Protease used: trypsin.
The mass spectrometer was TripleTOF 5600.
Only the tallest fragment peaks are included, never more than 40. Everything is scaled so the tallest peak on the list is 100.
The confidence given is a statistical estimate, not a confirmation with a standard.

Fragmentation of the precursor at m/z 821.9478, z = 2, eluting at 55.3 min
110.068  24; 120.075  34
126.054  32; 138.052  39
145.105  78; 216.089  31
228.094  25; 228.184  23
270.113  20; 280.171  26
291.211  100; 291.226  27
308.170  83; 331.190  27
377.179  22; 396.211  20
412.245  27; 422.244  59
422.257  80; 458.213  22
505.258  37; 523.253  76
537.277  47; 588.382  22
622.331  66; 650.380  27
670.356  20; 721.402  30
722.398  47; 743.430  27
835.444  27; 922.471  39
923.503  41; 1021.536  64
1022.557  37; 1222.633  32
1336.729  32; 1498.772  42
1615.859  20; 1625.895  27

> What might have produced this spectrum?
1. [iTRAQ4plex]-YSQVVSNALDMK[iTRAQ4plex] (prob. 0.99)

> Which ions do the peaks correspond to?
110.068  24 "unassigned"; 120.075  34 "unassigned"
126.054  32 "unassigned"; 138.052  39 "unassigned"
145.105  78 "unassigned"; 216.089  31 "unassigned"
228.094  25 "unassigned"; 228.184  23 "unassigned"
270.113  20 "unassigned"; 280.171  26 "unassigned"
291.211  100 "y1"; 291.226  27 "unassigned"
308.170  83 "b1"; 331.190  27 "unassigned"
377.179  22 "unassigned"; 396.211  20 "unassigned"
412.245  27 "unassigned"; 422.244  59 "unassigned"
422.257  80 "y2"; 458.213  22 "unassigned"
505.258  37 "b3-H2O"; 523.253  76 "unassigned"
537.277  47 "y3"; 588.382  22 "unassigned"
622.331  66 "b4"; 650.380  27 "unassigned"
670.356  20 "unassigned"; 721.402  30 "b5"
722.398  47 "unassigned"; 743.430  27 "unassigned"
835.444  27 "y6"; 922.471  39 "b7"
923.503  41 "unassigned"; 1021.536  64 "y8"
1022.557  37 "unassigned"; 1222.633  32 "unassigned"
1336.729  32 "unassigned"; 1498.772  42 "unassigned"
1615.859  20 "unassigned"; 1625.895  27 "unassigned"

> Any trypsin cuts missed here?
Missed sites: 0.

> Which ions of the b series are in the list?
b1, b4, b5 and b7.

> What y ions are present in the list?
y1, y2, y3, y6 and y8.